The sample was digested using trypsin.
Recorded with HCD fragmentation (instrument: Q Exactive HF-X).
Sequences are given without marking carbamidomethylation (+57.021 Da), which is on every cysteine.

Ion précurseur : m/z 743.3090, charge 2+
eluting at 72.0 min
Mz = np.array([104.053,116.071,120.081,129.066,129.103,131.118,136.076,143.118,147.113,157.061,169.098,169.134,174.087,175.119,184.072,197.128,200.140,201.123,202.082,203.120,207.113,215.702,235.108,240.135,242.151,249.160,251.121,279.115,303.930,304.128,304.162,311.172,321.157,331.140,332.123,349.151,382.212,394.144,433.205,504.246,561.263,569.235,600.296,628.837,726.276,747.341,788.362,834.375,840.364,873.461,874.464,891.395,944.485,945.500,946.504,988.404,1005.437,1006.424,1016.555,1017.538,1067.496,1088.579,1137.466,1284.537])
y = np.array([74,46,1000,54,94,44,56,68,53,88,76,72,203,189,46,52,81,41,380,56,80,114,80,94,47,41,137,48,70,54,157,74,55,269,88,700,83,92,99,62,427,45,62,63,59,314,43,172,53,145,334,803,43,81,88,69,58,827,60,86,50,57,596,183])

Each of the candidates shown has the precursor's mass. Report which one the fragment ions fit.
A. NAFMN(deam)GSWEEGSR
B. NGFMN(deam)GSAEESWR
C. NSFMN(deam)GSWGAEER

Answer: C

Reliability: 0.99
Peak assignments:
104.053	imm. M
120.081	imm. F
129.066	GA internal
174.087	a2
175.119	y1
184.072	b2-H2O
202.082	b2
207.113	SF-CO internal
235.108	SF internal
251.121	FM-CO internal
279.115	FM internal
304.162	y2
321.157	a3
331.140	b3-H2O
332.123	b3-NH3
349.151	b3
394.144	FMN(deam) internal
433.205	y3
504.246	y4
561.263	y5
569.235	y10(2+)
747.341	y6
834.375	y7
891.395	y8
988.404	y9-H2O
1006.424	y9
1137.466	y10
1284.537	y11